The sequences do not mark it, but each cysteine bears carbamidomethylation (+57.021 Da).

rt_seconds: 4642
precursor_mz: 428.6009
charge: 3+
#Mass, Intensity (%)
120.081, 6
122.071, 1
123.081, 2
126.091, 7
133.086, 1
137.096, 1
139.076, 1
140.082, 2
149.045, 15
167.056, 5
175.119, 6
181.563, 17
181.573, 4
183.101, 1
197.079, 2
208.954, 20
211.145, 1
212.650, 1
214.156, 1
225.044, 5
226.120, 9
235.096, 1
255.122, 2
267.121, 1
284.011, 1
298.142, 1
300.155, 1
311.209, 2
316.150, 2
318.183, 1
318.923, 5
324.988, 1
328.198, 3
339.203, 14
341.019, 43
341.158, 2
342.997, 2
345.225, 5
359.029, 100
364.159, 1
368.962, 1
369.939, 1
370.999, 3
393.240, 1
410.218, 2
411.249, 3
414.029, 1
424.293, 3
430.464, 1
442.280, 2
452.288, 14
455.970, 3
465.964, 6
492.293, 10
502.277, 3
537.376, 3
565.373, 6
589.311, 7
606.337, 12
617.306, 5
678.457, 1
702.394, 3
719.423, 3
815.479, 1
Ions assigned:
| m/z | ion |
|---|---|
| 175.119 | y1 +R |
| 345.225 | y2 +K(ac) |
| 492.293 | y3 +F |
| 606.337 | y4 +N |
| 719.423 | y5 +L |
| 211.145 | b2 +IP |
| 339.203 | b3 +Q |
| 452.288 | b4 +I |
| 565.373 | b5 +L |
| 678.457 | b6 +L |
| 328.198 | y2-NH3 |
| 589.311 | y4-NH3 |
| 702.394 | y5-NH3 |
| 815.479 | y6-NH3 |
| 311.209 | a3 |
| 424.293 | a4 |
| 537.376 | a5 |
| 120.081 | immonium F |
| 126.091 | immonium K(ac)-NH3 |
Peptide matches:
* IPQILLNFK(ac)R [very high, 99%]
PTMs: acetylation on K9
Formula: C61H102N16O14
Calculated monoisotopic mass: 1282.7761 Da
Error: +3.7 ppm
Cleavages seen: 8 of 9
Taxon: Saccharomyces cerevisiae

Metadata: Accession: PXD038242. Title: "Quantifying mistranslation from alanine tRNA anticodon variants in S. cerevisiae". The analysed material came from Saccharomyces cerevisiae. Sample details: material: cells; medium: medium lacking leucine and uracil. Proteins were digested with trypsin. These are HCD spectra acquired on Orbitrap Eclipse.